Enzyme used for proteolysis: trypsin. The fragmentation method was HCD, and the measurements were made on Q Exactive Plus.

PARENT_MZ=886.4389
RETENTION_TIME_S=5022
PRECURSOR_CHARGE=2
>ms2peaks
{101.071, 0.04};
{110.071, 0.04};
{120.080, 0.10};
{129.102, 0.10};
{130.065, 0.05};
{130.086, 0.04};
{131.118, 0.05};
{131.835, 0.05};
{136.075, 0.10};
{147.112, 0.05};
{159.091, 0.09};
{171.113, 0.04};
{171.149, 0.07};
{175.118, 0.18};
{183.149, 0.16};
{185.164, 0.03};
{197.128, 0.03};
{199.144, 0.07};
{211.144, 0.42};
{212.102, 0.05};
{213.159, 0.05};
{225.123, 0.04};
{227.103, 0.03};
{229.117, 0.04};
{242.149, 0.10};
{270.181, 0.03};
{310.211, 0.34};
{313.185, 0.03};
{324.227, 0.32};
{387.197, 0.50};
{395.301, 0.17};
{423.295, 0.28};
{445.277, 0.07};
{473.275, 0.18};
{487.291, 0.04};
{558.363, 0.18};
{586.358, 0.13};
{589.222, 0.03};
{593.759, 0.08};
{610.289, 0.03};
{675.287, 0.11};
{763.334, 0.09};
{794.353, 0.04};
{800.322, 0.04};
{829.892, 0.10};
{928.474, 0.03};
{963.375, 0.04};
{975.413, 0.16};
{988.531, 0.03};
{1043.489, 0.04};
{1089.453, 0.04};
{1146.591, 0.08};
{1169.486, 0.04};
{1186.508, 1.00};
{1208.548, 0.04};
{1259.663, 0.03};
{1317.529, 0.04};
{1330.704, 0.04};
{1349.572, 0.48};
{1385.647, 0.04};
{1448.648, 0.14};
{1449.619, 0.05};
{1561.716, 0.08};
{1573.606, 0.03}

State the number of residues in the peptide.
Number of residues: 15.

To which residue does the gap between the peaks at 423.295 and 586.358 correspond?
Gap 163.063: tyrosine (Y), residue mass 163.063.

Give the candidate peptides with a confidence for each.
LPLVYPNPDNFDPDR
Reliability: confident
Other candidates: n/a

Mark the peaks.
120.080 is imm F, 136.075 is imm Y, 175.118 is y1, 183.149 is a2, 185.164 is int LV-CO, 211.144 is b2, 212.102 is int PN, 213.159 is int LV, 310.211 is int PLV, 324.227 is b3, 387.197 is y3, 395.301 is a4, 423.295 is b4, 473.275 is int PLVY, 558.363 is a5, 586.358 is b5, 589.222 is int PDNFD, 593.759 is y10++, 675.287 is y11++, 763.334 is y6, 829.892 is y14++, 975.413 is y8, 1089.453 is y9, 1169.486 is y10-NH3, 1186.508 is y10, 1349.572 is y11, 1448.648 is y12, 1561.716 is y13